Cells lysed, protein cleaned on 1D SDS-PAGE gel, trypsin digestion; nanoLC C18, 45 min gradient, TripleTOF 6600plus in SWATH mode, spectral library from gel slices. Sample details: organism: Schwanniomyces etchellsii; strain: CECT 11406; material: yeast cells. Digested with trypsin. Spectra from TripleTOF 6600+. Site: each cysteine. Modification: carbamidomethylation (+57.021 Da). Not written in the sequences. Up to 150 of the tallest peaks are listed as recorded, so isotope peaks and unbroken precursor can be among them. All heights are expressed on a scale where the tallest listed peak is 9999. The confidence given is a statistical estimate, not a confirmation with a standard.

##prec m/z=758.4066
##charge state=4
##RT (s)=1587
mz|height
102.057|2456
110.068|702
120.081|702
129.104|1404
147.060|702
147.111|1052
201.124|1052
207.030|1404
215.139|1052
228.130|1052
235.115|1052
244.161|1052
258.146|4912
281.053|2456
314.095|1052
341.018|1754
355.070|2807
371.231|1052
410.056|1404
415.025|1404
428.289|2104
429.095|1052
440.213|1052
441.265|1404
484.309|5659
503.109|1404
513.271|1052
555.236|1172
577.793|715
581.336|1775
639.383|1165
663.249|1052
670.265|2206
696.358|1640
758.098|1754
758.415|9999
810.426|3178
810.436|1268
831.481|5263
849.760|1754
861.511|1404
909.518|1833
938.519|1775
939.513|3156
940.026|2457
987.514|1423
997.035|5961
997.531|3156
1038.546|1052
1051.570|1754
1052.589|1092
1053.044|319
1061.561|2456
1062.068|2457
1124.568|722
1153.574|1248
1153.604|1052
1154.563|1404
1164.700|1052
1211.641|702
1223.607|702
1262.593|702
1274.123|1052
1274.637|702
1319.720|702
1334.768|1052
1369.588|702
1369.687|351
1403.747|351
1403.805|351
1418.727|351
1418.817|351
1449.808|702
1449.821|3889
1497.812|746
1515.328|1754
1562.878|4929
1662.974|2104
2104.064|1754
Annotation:
147.111,y1
244.161,y2
581.336,y5
696.358,y6
938.519,y8
1051.570,y9
639.383,y11²⁺
1334.768,y12
1449.808,y13
1562.878,y14
831.481,y15²⁺
939.513,y17²⁺
997.035,y18²⁺
1061.561,y19²⁺
1274.123,y24²⁺
849.760,y24³⁺
371.231,b3
484.309,b4
810.436,b8
909.518,b9
1038.546,b10
1153.574,b11
2104.064,y19-H2O
1053.044,y19-NH3²⁺
215.139,a2
201.124,internal-VT
258.146,internal-EK
555.236,internal-PGGDVE
997.531,y18²⁺ iso1
1062.068,y19²⁺ iso1
Candidate: IEKIPGGDVEDSEVLDGILLNKDVTHPK
P(correct): 99%
Close rivals: none
Modified residues: none
Precursor error: +1.7 ppm
Explained intensity: 47%